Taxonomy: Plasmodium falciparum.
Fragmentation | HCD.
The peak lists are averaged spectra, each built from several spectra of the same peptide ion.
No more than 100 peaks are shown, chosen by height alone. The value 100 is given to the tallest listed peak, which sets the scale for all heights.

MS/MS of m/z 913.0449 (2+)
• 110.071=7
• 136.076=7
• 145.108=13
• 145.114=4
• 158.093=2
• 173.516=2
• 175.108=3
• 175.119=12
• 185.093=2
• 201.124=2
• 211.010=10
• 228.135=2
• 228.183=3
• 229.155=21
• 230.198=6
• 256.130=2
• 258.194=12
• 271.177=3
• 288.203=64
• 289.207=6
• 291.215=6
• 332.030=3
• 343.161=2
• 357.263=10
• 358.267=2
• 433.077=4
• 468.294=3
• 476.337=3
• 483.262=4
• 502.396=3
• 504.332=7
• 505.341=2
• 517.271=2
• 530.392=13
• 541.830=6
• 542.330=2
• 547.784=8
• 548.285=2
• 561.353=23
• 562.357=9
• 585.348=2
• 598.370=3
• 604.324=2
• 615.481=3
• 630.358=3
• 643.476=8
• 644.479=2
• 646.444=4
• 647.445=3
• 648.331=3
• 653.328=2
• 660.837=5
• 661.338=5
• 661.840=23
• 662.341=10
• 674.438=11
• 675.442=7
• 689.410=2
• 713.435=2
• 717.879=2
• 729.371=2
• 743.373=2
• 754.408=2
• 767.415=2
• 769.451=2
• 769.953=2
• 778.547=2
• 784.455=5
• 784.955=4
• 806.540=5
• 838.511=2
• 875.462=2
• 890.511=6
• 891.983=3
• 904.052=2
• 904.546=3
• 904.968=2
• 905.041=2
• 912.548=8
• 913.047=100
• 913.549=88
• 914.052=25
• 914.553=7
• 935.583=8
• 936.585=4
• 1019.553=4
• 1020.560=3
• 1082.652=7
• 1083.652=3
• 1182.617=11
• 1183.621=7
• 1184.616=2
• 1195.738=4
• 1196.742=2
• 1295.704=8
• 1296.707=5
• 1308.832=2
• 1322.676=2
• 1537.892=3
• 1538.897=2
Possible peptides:
1) [+144.1021]-IK[+144.1021]LYEFILNDIR: 99%
Modified residues: an iTRAQ 4-plex tag on the N-terminus and an iTRAQ 4-plex tag on K2 | Matched intensity: 65% | Cleavages seen: 10 of 11 | Residues whose order the peaks leave open: N9-D10
Identified fragments:
parent++ 913.047
parent++ isotope 913.549
y2 288.203
parent++ 2nd isotope 914.052
b2 530.392
whole tag 145.108
y1 175.119
b1 258.194
y9 1182.617
b5 935.583
b3 643.476
y10 1295.704
parent++ 3rd isotope 914.553
b6 1082.652
imm Y 136.076
y9 isotope 1183.621
y2 isotope 289.207
b6++ 541.830
y7 890.511
a1 230.198
y11++ 784.455
y10 isotope 1296.707
b4 806.540
y8 1019.553
b5 isotope 936.585
b7 1195.738
y11++ isotope 784.955
b6 isotope 1083.652
a3 615.481
a2 502.396
y2-NH3 271.177
y5 630.358
b7++ 598.370
b10 1537.892
y8 isotope 1020.560
b6++ isotope 542.330
internal LN 228.135
b10++ 769.451
y9 2nd isotope 1184.616
a4 778.547
b7 isotope 1196.742
b10 isotope 1538.897
internal LND 343.161
b10++ isotope 769.953
y4 517.271
b3 isotope 644.479
y1-NH3 158.093